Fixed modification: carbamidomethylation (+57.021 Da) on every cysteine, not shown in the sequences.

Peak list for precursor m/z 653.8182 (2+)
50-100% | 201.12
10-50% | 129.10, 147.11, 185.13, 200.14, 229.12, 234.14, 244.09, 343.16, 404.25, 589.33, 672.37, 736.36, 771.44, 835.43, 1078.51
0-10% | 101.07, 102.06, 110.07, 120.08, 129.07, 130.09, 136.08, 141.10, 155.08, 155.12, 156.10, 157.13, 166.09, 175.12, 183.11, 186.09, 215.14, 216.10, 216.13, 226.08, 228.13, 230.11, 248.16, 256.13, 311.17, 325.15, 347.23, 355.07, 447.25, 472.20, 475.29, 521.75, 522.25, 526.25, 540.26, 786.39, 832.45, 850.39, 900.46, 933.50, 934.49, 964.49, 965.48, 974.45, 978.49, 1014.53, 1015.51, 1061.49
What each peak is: a2 at 201.12, y7 at 736.36, int NE at 244.09, y8 at 835.43, y2 at 234.14, int IN-CO at 200.14, b3 at 343.16, b2 at 229.12, y1 at 147.11, y6 at 589.33, y1-H2O at 129.10, y4 at 404.25, y7-CH4SO at 672.37, y8-CH4SO at 771.44, b4 at 472.20, y5 at 475.29, int IN at 228.13, y1-NH3 at 130.09, int NE-CO at 216.10, int NE-H2O at 226.08, y10-CH4SO at 1014.53, y3 at 347.23, imm E at 102.06, int AG at 129.07, int NA at 186.09, y2-H2O at 216.13, y10-NH3 at 1061.49, int AG-CO at 101.07, b3-H2O at 325.15
Putative peptide: DINEVM[Oxidation]NAGLSK (confidence 0.99)
Matched intensity: 71%
Bond coverage: 10 of 11

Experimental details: Derived from Danio rerio. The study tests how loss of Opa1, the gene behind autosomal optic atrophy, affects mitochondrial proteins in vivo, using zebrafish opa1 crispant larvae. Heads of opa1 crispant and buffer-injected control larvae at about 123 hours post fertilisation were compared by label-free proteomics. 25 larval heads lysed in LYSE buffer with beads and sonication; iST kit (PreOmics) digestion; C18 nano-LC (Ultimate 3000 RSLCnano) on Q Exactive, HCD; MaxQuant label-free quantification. Recorded for this sample: material: larval heads. Protease: trypsin. Source instrument: Q Exactive. Fragment peaks have been charge-reduced to 1+ wherever their charge could be determined.